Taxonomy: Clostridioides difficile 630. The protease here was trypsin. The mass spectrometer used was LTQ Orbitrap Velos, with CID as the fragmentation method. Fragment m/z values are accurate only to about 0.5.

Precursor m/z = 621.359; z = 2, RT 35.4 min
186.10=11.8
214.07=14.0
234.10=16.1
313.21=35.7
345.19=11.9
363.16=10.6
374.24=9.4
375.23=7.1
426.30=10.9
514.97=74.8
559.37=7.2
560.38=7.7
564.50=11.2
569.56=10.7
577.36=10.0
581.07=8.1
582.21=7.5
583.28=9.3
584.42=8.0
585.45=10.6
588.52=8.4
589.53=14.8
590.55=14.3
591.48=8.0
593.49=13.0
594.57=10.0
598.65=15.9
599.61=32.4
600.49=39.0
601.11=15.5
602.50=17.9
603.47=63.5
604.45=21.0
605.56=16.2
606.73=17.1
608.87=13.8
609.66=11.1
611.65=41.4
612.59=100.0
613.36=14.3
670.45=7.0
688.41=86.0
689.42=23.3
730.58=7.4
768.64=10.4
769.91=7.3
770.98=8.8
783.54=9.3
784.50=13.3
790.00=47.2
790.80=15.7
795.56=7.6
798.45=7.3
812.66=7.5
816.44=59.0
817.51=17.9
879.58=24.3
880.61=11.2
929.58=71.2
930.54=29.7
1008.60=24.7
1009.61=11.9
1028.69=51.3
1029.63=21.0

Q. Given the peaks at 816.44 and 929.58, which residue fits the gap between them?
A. The two peaks differ by 113.14; this matches leucine or isoleucine (L/I), residue mass 113.08.

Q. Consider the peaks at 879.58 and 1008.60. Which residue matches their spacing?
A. Difference 129.02, in line with glutamate (E) (residue mass 129.04).

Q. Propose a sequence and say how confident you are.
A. NVVLKPLDESK [99%]

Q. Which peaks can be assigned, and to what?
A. 186.10 = a2; 214.07 = b2; 234.10 = y2; 313.21 = b3; 363.16 = y3; 426.30 = b4; 514.97 = y9(2+); 564.50 = y10(2+); 612.59 = parent-18(2+); 670.45 = y6-18; 688.41 = y6; 689.42 = y6 iso1; 798.45 = y7-18; 816.44 = y7; 817.51 = y7 iso1; 879.58 = b8; 880.61 = b8 iso1; 929.58 = y8; 930.54 = y8 iso1; 1008.60 = b9; 1009.61 = b9 iso1; 1028.69 = y9; 1029.63 = y9 iso1